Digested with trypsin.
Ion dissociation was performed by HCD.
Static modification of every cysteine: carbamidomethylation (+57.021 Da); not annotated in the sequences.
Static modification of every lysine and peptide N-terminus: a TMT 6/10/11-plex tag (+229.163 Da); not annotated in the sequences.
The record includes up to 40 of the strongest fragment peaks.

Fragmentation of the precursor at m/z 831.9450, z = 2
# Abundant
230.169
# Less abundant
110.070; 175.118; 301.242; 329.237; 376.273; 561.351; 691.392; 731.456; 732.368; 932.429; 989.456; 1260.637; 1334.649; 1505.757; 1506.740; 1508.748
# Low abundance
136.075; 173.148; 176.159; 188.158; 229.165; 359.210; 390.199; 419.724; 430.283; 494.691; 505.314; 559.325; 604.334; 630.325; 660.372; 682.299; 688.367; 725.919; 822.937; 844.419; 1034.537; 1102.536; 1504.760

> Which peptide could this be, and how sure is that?
VTEEEDGLGQK - 99%

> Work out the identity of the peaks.
whole tag = 230.169 | y1 = 376.273 | y5 = 731.456 | b6 = 932.429 | y3 = 561.351 | a1 = 301.242 | y10 = 1334.649 | b7 = 989.456 | b1 = 329.237 | b2 = 430.283 | b8 = 1102.536 | a4 = 660.372 | b3 = 559.325 | p-H2O 2+ = 822.937 | b4 = 688.367

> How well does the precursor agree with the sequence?
Theory gives m/z 831.9512; the error is then -7.4 ppm.

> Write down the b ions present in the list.
b1, b2, b3, b4, b6, b7 and b8.